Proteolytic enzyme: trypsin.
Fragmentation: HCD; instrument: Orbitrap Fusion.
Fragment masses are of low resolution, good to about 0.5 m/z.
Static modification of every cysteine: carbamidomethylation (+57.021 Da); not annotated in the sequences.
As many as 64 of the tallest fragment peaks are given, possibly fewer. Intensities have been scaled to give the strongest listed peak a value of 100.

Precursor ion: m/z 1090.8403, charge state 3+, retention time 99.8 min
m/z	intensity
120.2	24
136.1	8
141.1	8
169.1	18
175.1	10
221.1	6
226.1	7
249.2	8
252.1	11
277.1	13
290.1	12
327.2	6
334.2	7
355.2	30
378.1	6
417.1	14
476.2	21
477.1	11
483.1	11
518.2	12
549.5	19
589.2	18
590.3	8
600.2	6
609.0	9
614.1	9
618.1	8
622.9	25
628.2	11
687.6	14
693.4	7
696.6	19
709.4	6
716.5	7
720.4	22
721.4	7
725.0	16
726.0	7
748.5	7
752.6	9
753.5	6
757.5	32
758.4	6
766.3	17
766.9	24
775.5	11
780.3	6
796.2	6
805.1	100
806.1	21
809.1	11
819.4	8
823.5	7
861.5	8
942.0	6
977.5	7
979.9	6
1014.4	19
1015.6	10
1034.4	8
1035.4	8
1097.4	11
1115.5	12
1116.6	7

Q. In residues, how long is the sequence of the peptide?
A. Peptide length = 30 residues.

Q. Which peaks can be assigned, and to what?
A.
| m/z | ion |
|---|---|
| 175.1 | y1+ |
| 290.1 | y2+ |
| 476.2 | y3+ |
| 589.2 | y4+ |
| 720.4 | y5+ |
| 819.4 | y6+ |
| 977.5 | y8+ |
| 1034.4 | y9+ |
| 805.1 | y15++ |
| 861.5 | y16++ |
| 483.1 | b4+ |
| 780.3 | b7+ |
| 1014.4 | b9+ |
| 1115.5 | b10+ |
| 696.6 | b12++ |
| 725.0 | b13++ |
| 775.5 | b14++ |
| 1097.4 | b10-H2O+ |
| 120.2 | imm F |
| 136.1 | imm Y |
| 590.3 | y4+ isotope |
| 721.4 | y5+ isotope |
| 1015.6 | b9+ isotope |
| 1116.6 | b10+ isotope |

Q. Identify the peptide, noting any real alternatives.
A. TEDHPLSYATFEGTIPAGEYGGGTVMLWDR (0.99)